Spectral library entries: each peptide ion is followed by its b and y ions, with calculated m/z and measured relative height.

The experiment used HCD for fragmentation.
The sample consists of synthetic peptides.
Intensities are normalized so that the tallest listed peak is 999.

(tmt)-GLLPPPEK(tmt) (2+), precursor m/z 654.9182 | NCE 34
287.192 100 b1
350.216 100 y4++
376.276 130 y1
398.742 150 y5++
400.276 599 b2
505.318 20 y2
513.360 999 b3
602.371 180 y3
610.413 50 b4
699.424 280 y4
796.477 679 y5
909.561 40 y6
933.561 10 b7

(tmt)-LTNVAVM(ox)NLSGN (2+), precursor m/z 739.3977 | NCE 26
133.061 110 y1
190.082 60 y2
277.114 170 y3
343.254 40 b1
390.198 50 y4
504.241 50 y5
558.345 70 b3
651.277 100 y6
657.413 300 b4
728.450 659 b5
750.345 40 y7
827.519 999 b6
974.554 390 b7
1088.597 270 b8
1135.541 20 y11
1201.681 310 b9
1288.713 40 b10

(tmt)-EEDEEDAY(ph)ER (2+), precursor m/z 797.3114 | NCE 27
175.119 440 y1
359.213 170 b1
488.255 180 b2
547.191 60 y3
603.282 779 b3
618.228 999 y4
732.325 130 b4
733.255 190 y5
861.368 210 b5
862.298 110 y6
976.394 899 b6
991.340 460 y7
1047.432 140 b7
1106.367 130 y8
1290.461 90 b8
1419.504 230 b9

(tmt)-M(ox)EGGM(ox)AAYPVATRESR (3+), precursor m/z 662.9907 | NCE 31
175.119 111 y1
262.151 999 y2
458.254 333 y8++
805.883 111 y15++
863.411 444 b14++
909.401 222 b7
915.501 333 y8

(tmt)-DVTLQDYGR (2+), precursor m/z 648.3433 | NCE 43
175.119 460 y1
232.140 90 y2
345.197 549 b1
395.204 999 y3
444.266 240 b2
510.231 50 y4
545.313 390 b3
638.289 30 y5
658.397 140 b4
751.373 30 y6
786.456 50 b5
852.421 50 y7
901.483 160 b6
951.489 130 y8

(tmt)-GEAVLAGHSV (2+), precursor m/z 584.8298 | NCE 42
118.086 10 y1
205.118 30 y2
287.192 40 b1
342.177 80 y3
399.199 20 y4
416.234 190 b2
470.236 10 y5
482.774 20 b8++
487.271 519 b3
526.290 50 b9++
586.340 999 b4
699.424 589 b5
770.461 410 b6
827.482 549 b7

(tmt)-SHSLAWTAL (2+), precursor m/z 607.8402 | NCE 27
132.102 68 y1
203.139 152 y2
304.187 186 y3
327.692 119 b4++
363.211 660 b5++
454.261 51 b2
456.250 660 b6++
490.266 102 y4
506.774 999 b7++
541.293 68 b3
542.293 626 b8++
561.303 17 y5
654.377 237 b4
725.414 779 b5
911.494 288 b6
1012.541 68 b7

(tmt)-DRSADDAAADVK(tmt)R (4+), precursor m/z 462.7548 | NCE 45
175.119 549 y1
251.153 190 b2++
266.692 30 y2++
294.669 60 b3++
316.226 509 y3++
330.187 40 b4++
345.197 160 b1
373.740 50 y4++
387.701 390 b5++
397.217 20 y9+++
444.777 100 y6++
445.214 999 b6++
480.295 200 y7++
480.733 280 b7++
501.941 10 y12+++
516.251 250 b8++
537.809 120 y8++
551.770 80 b9++
558.633 10 b12+++
595.322 50 y9++
609.283 200 b10++
630.841 30 y10++
659.367 30 b4
674.357 30 y11++
774.394 40 b5
889.421 80 b6
960.458 40 b7
1031.495 30 b8

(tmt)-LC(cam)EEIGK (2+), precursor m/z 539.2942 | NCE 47
147.113 350 y1
204.134 819 y2
317.218 90 y3
343.254 749 b1
446.261 10 y4
503.285 839 b2
632.328 999 b3
761.370 549 b4
874.454 20 b5

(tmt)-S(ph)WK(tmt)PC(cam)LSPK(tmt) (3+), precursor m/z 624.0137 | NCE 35
237.168 40 y2++
376.276 500 y1
397.169 200 b1
465.768 130 y6++
470.757 769 b3++
473.328 999 y2
560.361 450 y3
599.298 60 b5++
644.397 240 y7++
655.840 50 b6++
673.445 140 y4
699.356 30 b7++
737.436 230 y8++
833.475 50 y5
930.528 669 y6

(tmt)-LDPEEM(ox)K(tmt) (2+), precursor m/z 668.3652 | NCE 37
343.254 150 b1
376.276 90 y1
458.281 999 b2
523.311 20 y2
652.354 20 y3
684.377 50 b4
813.419 100 b5
878.449 160 y5
993.476 20 y6

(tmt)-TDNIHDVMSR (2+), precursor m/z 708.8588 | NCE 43
175.119 539 y1
262.151 110 y2
331.218 110 b1
393.191 110 y3
405.719 210 b5++
446.245 549 b2
463.232 999 b6++
492.260 979 y4
512.767 60 b7++
560.288 689 b3
607.287 160 y5
673.372 589 b4
744.346 120 y6
810.431 70 b5
857.430 80 y7
925.458 280 b6
971.473 290 y8
1024.526 40 b7
1086.500 70 y9
1242.599 60 b9